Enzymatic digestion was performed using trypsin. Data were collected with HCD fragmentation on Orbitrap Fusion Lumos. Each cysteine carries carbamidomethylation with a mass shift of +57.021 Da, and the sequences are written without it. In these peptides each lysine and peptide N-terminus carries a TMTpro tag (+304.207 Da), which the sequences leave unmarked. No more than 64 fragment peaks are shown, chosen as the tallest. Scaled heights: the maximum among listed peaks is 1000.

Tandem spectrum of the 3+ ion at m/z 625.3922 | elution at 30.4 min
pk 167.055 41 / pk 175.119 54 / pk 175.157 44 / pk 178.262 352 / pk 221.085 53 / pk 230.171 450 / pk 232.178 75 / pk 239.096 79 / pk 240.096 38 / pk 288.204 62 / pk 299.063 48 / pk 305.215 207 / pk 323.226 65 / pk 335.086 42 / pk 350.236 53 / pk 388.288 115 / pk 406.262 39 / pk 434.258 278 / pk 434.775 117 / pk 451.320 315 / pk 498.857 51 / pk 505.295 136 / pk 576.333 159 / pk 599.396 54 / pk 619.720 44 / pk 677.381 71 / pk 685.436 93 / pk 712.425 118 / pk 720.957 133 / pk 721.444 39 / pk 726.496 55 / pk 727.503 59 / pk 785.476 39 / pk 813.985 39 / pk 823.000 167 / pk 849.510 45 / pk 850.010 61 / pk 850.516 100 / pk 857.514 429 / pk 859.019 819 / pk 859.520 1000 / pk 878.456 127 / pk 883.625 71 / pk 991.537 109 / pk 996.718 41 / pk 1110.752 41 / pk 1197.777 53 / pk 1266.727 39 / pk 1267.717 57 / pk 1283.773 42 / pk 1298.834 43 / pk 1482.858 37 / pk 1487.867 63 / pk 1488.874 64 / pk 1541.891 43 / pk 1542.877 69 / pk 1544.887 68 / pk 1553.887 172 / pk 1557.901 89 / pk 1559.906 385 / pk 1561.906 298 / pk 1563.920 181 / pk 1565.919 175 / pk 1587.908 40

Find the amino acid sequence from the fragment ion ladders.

The precursor appears at m/z 625.3922 with charge 3+; its neutral mass is 1873.155 Da.

y series, read from the C-terminus, beginning at water plus a proton (19.018):
y1 451.320: +432.302 = K(+304.21)
y2 883.625: +432.305 = K(+304.21)
y3 996.718: +113.093 = L/I
y4 1110.752: +114.034 = N
y5 1197.777: +87.025 = S
y6 1298.834: +101.057 = T
Gap from the last y ion to MH+: 575.33 = a mass that would fit D + R, after taking off the terminal +304.21

b series, reading in from the N-terminus, initial value a proton (1.007):
b1 434.258: +433.251 = E with the terminal +304.21
b2 505.295: +71.037 = A
b3 576.333: +71.038 = A
b4 677.381: +101.048 = T
b6 878.456: +201.075 = a mass that would fit N + S
b7 991.537: +113.081 = L/I
The gap from the last b ion to the whole peptide (MH+, less water) is 864.61, which corresponds to maybe K(+304.21) + K(+304.21)

Assigned peptide EAATSNLKK, theoretical mass 1873.145 Da. The ladders do not distinguish L from I.

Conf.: 99%
Peak assignments: 451.320 is y1, 434.258 is b1, 305.215 is whole tag, 576.333 is b3, 505.295 is b2, 720.957 is y8++, 878.456 is b6, 712.425 is b8++, 991.537 is b7, 685.436 is y7++, 883.625 is y2, 677.381 is b4, 599.396 is y5++, 1197.777 is y5, 498.857 is y3++, 619.720 is p-NH3+++, 1298.834 is y6, 996.718 is y3, 1110.752 is y4, 406.262 is a1